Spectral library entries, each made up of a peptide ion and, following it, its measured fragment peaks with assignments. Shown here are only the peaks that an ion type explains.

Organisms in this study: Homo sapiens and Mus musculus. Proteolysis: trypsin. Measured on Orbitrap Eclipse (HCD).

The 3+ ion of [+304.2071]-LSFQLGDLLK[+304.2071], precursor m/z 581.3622
(120.0807 0.41) [Imm-F];
(171.1128 0.04) [internal LG];
(276.1344 0.06) [internal FQ];
(286.1399 0.19) [internal LGD];
(305.2146 0.14) [tag ion];
(390.3040 0.09) [a1];
(418.2988 0.38) [b1];
(451.3204 1.00) [y1];
(477.3361 0.03) [a2];
(487.3204 0.35) [b2-H2O];
(505.3311 0.77) [b2];
(564.4045 0.62) [y2];
(624.4047 0.14) [a3];
(634.3889 0.13) [b3-H2O];
(652.3995 0.48) [b3];
(677.4885 0.09) [y3];
(752.4628 0.13) [a4];
(780.4577 0.73) [b4];
(792.5149 0.05) [y4];
(849.5363 0.09) [y5];
(893.5421 0.04) [b5];
(1065.5901 0.27) [b7]
ID confidence: confident

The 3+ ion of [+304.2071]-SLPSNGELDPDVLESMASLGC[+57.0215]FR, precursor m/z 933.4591
(120.0807 0.08) [Imm-F];
(175.1189 0.17) [y1];
(185.0920 0.18) [internal PS];
(213.0870 0.76) [internal DP];
(305.1610 0.13) [y2-NH3];
(305.2146 0.09) [tag ion];
(312.1556 0.42) [internal PDV];
(322.1876 0.11) [y2];
(328.1142 0.22) [internal DPD];
(392.2468 0.57) [b1];
(477.3359 0.19) [a2];
(482.2182 0.09) [y3];
(487.3203 0.16) [b2-H2O];
(505.3310 1.00) [b2];
(522.2133 0.08) [y4-NH3];
(539.2399 0.31) [y4];
(652.3240 0.14) [y5];
(689.4155 0.16) [b4];
(739.3559 0.30) [y6];
(803.4581 0.16) [b5];
(810.3929 0.31) [y7];
(860.4838 0.13) [b6];
(941.4332 0.19) [y8];
(989.5217 0.30) [b7];
(1028.4651 0.45) [y9];
(1102.6050 0.12) [b8];
(1139.4977 0.09) [y10-H2O];
(1157.5072 0.36) [y10];
(1217.6331 0.40) [b9];
(1270.5916 0.32) [y11];
(1369.6586 0.10) [y12];
(1581.7380 0.21) [y14]
ID confidence: confident

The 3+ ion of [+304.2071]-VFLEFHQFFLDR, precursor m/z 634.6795
(120.0807 0.69) [Imm-F];
(175.1189 0.61) [y1];
(266.1248 0.14) [internal HQ];
(273.1194 0.13) [y2-NH3];
(285.1345 0.14) [internal FH];
(305.2144 0.24) [tag ion];
(376.2882 0.19) [a1];
(403.2301 0.15) [y3];
(404.2830 0.56) [b1];
(413.1937 0.09) [internal FHQ];
(550.2987 0.19) [y4];
(551.3514 0.71) [b2];
(603.3355 0.11) [b7++];
(664.4351 0.52) [b3];
(697.3664 0.57) [y5];
(765.4832 0.15) [a4];
(793.4773 1.00) [b4];
(807.4141 0.16) [y6-H2O];
(808.3995 0.30) [y6-NH3];
(825.4246 0.56) [y6];
(912.5491 0.12) [a5];
(940.5449 0.31) [b5];
(962.4837 0.30) [y7];
(1109.5502 0.25) [y8];
(1238.5939 0.14) [y9];
(1351.6792 0.13) [y10];
(1498.7417 0.17) [y11]
ID confidence: confident

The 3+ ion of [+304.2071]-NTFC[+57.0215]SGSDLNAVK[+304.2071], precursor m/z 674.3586
(120.0806 0.24) [Imm-F];
(145.0606 0.06) [internal SG];
(158.0923 0.06) [internal NA-CO];
(186.0872 0.06) [internal NA];
(228.1342 0.08) [internal LN];
(305.2145 0.19) [tag ion];
(347.1197 0.08) [internal SGSD];
(419.2576 0.33) [b1];
(451.3202 1.00) [y1];
(492.3107 0.07) [a2];
(502.2948 0.08) [b2-H2O];
(520.3054 0.59) [b2];
(550.3887 0.60) [y2];
(621.4258 0.27) [y3];
(639.3788 0.19) [a3];
(649.3633 0.09) [b3-H2O];
(667.3741 0.63) [b3];
(735.4689 0.19) [y4];
(799.4092 0.15) [a4];
(827.4041 0.36) [b4];
(914.4357 0.10) [b5];
(971.4569 0.08) [b6];
(1058.4891 0.06) [b7];
(1173.5164 0.49) [b8]
ID confidence: confident